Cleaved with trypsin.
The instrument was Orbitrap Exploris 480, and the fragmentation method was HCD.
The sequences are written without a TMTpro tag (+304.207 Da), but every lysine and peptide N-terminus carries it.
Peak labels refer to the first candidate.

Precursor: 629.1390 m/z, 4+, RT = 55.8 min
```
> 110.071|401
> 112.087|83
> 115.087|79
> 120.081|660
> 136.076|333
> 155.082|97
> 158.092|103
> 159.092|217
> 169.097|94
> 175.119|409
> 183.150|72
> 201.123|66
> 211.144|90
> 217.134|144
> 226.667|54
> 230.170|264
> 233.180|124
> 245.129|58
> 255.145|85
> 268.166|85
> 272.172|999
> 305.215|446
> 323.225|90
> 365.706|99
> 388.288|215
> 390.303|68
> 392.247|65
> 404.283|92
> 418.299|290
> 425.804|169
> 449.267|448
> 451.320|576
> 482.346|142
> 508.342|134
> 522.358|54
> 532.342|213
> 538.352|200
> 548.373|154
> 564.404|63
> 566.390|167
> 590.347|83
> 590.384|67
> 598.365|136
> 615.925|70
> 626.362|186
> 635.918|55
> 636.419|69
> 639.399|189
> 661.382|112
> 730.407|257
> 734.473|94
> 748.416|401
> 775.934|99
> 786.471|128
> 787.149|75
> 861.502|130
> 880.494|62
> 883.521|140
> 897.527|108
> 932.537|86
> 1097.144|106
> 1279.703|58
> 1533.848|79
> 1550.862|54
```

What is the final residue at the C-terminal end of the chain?
It is arginine (R).

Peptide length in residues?
It has 17 residues.

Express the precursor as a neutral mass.
Using (m/z − 1.00728) × 4, the mass is 2512.527 Da.

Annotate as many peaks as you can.
112.087 = immonium R-NH3, 158.092 = y1-NH3, 175.119 = y1, 255.145 = y2-NH3, 268.166 = int(PAV), 272.172 = y2, 305.215 = intact tag, 390.303 = a1, 418.299 = b1, 425.804 = b2++, 449.267 = y7++, 482.346 = b3++, 522.358 = b4-NH3++, 566.390 = b5++, 615.925 = b6++, 775.934 = y14++, 880.494 = y7-NH3, 897.527 = y7, 1533.848 = y14-NH3, 1550.862 = y14

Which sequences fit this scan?
LKLPAVVTADLRLNEPR
Reliability: 99%
Lower-ranked matches: nothing close

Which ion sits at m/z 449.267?
Assignment for m/z 449.267: y7++, i.e. the last 7 residues (LRLNEPR), charge 2+.

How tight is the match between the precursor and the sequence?
Computed m/z 629.1410, giving -3.2 ppm error.

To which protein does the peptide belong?
Electron transfer flavoprotein subunit beta (ETFB, P38117), residues 175 to 191.

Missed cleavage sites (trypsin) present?
The chain stayed uncut after K2 and R12, which makes 2.